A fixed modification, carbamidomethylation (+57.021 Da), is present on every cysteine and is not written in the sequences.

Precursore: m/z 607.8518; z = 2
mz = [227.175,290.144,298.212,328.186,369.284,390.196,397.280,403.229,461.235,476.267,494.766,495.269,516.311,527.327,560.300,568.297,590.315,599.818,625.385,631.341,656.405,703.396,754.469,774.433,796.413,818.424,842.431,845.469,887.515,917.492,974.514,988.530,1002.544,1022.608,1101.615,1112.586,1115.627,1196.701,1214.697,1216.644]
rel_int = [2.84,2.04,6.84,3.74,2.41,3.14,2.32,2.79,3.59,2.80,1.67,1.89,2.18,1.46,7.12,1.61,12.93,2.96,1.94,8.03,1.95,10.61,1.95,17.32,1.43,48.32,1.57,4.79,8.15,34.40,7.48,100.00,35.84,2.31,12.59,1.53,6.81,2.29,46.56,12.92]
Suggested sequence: VIDIK(+86.04)VAAGDK (0.90)
Calculated monoisotopic mass: 1213.6918 Da; Error: -2.3 ppm; Matched intensity: 31%; Bond coverage: 7 of 10; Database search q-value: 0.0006; Order taken from the database: A8-K11
Ion assignments: {"1214.697": "precursor", "1002.544": "y9", "774.433": "y7", "887.515": "y8", "560.300": "y6", "1115.627": "y10", "328.186": "b3", "461.235": "y5", "390.196": "y4", "754.469": "b6"}

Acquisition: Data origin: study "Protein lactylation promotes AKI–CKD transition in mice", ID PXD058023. Origin (species): Mus musculus. The sample: material: kidney. The digest was prepared with trypsin. The instrument used was timsTOF Pro. Fragment m/z values are singly charged equivalents where a charge could be assigned, and as recorded otherwise.